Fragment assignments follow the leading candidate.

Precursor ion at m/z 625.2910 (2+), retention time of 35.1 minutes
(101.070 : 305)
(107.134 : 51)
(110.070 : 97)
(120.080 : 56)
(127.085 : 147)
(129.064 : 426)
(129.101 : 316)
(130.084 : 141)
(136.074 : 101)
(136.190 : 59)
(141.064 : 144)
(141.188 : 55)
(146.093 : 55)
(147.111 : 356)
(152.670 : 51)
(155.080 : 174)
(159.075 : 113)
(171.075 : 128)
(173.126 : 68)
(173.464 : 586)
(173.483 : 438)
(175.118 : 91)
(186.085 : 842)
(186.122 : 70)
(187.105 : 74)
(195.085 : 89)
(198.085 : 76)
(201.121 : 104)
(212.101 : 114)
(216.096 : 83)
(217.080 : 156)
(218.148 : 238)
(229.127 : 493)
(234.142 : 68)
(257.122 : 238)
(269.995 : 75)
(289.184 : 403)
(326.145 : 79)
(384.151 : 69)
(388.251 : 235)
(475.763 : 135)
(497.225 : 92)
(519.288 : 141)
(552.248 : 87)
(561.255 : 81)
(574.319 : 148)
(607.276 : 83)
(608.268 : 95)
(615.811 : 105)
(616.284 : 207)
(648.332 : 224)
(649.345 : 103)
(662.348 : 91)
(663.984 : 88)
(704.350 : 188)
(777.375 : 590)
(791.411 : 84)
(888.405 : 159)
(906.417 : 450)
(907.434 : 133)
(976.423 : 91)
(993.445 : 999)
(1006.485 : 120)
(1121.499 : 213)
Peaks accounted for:
101.070  a2
129.064  b2
129.101  y1-H2O
130.084  y1-NH3
141.064  internal AS-H2O
147.111  y1
159.075  internal AS
186.085  b3
198.085  internal GAS-H2O
201.121  y2-NH3
216.096  internal GAS
217.080  internal SE
218.148  y2
229.127  a4
257.122  b4
289.184  y3
326.145  b5-H2O
388.251  y4
497.225  y9++
519.288  y5
552.248  y11-H2O++
561.255  y11++
616.284  precursor-H2O++
648.332  y6
777.375  y7
888.405  y8-H2O
906.417  y8
976.423  y9-NH3
993.445  y9
1121.499  y11
ID: GAGASEEEMVAAK, 0.99
Mods: none; Monoisotopic mass: 1248.5656 Da; Mass error: +1.5 ppm; Neutral mass: 1248.567 Da

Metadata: Sample source (organism): Labeo rohita. Sample details: material: intestine tissue; treatment: vehicle (PBS injection); time: 48 hours post infection. Digestion: trypsin. Acquired on Orbitrap Fusion with HCD.